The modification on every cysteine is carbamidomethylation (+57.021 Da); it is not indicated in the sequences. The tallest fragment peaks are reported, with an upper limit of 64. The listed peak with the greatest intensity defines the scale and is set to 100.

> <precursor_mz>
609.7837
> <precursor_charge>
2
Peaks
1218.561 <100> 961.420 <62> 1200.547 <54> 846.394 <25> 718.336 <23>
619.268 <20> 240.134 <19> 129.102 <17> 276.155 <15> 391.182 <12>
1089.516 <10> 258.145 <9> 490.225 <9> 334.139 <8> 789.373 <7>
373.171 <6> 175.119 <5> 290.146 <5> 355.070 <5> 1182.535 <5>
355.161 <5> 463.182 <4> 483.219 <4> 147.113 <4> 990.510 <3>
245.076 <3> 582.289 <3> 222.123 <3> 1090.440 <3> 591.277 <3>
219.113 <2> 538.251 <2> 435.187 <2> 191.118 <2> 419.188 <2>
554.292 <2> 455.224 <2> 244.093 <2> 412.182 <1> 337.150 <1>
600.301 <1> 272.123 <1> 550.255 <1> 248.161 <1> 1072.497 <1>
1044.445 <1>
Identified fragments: 175.119 y1 | 290.146 y2 | 419.188 y3 | 619.268 y5 | 600.301 b6 | 1044.445 b10 | 582.289 b6-H2O | 1218.561 p
Top candidate: ASSPEKAEEDR
Confidence in the match: 90%
Precursor error: +0.4 ppm; Cleavages seen: 4 of 10; Protein: EH domain-binding protein 1-like protein 1 (EHBP1L1, Q8N3D4); Location: 1015-1025; Precursor neutral mass: 1217.553 Da; Order taken from the database: A1-K6, A7-E8

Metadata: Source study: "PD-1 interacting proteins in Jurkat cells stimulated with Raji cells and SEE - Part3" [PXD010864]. Species of origin: Homo sapiens. Recorded for this sample: strain: Jurkat T cells with Raji B cells; material: cell lysate; extract: Strep-Tactin affinity purification of PD-1 complexes. The enzyme used for digestion was trypsin. Instrument for these spectra: Orbitrap Fusion Lumos. Peaks come from MaxQuant's processed lists, in which most multiply charged fragments are given as 1+.